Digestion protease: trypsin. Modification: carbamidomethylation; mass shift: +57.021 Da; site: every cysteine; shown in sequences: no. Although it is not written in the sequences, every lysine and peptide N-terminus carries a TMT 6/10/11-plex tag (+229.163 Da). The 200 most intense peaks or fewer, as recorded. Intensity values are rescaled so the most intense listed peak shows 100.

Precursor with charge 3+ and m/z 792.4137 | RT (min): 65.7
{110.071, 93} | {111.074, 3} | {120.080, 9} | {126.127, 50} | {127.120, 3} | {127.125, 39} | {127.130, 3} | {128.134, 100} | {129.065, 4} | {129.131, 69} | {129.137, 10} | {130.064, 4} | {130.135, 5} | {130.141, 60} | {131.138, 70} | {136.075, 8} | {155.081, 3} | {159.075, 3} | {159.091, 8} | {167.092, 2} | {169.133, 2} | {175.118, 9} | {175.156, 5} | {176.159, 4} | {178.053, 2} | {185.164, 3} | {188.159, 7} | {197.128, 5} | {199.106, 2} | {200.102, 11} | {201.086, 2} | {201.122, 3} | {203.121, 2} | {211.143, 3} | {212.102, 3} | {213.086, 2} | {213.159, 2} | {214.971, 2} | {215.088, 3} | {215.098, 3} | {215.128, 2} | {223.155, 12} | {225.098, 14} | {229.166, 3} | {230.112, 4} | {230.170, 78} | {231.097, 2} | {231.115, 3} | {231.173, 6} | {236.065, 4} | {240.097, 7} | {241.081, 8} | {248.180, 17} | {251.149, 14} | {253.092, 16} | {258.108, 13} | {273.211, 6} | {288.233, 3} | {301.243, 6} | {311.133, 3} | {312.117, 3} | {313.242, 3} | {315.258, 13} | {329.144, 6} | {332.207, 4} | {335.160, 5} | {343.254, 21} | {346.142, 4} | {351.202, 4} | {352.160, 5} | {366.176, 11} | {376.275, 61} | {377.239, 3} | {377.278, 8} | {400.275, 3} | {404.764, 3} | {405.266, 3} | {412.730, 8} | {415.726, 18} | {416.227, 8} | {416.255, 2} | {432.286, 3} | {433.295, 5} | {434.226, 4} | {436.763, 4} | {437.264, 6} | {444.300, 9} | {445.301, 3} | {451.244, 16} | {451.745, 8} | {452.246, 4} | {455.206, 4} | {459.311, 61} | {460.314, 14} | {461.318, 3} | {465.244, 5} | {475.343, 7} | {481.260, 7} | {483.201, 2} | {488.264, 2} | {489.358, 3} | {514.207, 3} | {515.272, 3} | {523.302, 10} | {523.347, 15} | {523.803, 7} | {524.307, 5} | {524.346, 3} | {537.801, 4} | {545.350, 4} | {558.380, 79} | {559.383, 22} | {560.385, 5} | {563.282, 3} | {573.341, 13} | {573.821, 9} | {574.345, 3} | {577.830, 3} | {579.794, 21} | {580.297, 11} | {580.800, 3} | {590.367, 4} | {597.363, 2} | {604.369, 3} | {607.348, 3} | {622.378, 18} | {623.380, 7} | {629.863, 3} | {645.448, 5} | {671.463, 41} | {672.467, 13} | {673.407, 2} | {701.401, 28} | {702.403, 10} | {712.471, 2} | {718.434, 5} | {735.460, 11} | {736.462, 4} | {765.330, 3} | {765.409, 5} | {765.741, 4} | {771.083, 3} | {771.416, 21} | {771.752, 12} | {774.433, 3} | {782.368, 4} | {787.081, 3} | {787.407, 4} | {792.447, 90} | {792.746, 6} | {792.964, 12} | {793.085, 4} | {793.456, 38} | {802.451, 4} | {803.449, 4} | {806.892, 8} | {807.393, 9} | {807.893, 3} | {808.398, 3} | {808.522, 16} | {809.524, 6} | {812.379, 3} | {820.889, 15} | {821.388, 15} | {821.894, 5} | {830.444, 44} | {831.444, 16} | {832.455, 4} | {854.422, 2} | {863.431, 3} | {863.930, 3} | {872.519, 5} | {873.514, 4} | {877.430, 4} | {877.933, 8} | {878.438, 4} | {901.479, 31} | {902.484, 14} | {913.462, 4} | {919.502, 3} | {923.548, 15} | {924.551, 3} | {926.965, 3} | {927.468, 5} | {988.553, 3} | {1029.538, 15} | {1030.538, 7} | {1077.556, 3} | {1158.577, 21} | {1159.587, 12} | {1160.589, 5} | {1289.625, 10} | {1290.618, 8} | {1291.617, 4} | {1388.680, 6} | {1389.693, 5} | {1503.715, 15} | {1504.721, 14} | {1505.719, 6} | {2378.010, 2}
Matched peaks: y1 = 376.275, y3 = 622.378, y4 = 735.460, y5 = 872.519, y5++ = 436.763, b1 = 343.254, b2 = 444.300, b3 = 573.341, b4 = 701.401, b5 = 830.444, b6 = 901.479, b7 = 1029.538, b8 = 1158.577, b9 = 1289.625, b10 = 1388.680, b11 = 1503.715, b12++ = 820.889, b13++ = 877.430, b14++ = 926.965, y2-CH4SO = 459.311, y3-CH4SO = 558.380, y3-H2O = 604.369, y4-CH4SO = 671.463, y4-NH3 = 718.434, y5-CH4SO = 808.522, y5-CH4SO++ = 404.764, y6-CH4SO = 923.548, b12-NH3++ = 812.379, a1 = 315.258, a3 = 545.350, a4 = 673.407, a5 = 802.451, prec-CH4SO+++ = 771.083, QEA-H2O internal = 311.133, QEA internal = 329.144, MVD internal = 346.142, VDH internal = 352.160, DHL internal = 366.176, VDHL internal = 465.244, MVDH internal = 483.201, Imm-H = 110.071, intact tag = 230.170, reporter = 126.127, reporter = 127.120, reporter = 127.125, reporter = 127.130, reporter = 128.134, reporter = 129.131, reporter = 129.137, reporter = 130.135, reporter = 130.141, reporter = 131.138, Imm-H isotope = 111.074, intact tag isotope = 231.173, y1 isotope = 377.278, y5-CH4SO++ isotope = 405.266, b2 isotope = 445.301, y2-CH4SO isotope = 460.314, y2-CH4SO 2nd isotope = 461.318, y3-CH4SO isotope = 559.383, y3-CH4SO 2nd isotope = 560.385, b3 isotope = 574.345, y3 isotope = 623.380, y4-CH4SO isotope = 672.467, b4 isotope = 702.403, y4 isotope = 736.462, y5-CH4SO isotope = 809.524, b12++ isotope = 821.388, b12++ 2nd isotope = 821.894, b5 isotope = 831.444, b5 2nd isotope = 832.455, b13++ isotope = 877.933, b13++ 2nd isotope = 878.438, b6 isotope = 902.484, y6-CH4SO isotope = 924.551, b14++ isotope = 927.468, b7 isotope = 1030.538, b8 isotope = 1159.587, b8 2nd isotope = 1160.589, b9 isotope = 1290.618, b9 2nd isotope = 1291.617, b10 isotope = 1389.693, b11 isotope = 1504.721, b11 2nd isotope = 1505.719
Match: ITEQEAQEMVDHLVM[+15.9949]K
Posterior probability: 0.99
PTMs: oxidation on M15
Molecular formula: C96[13C]8H173N23[15N]2O33S2
Calculated mass: 2374.2278 Da
Observed mass: 2374.219 Da
Residues whose order the peaks leave open: none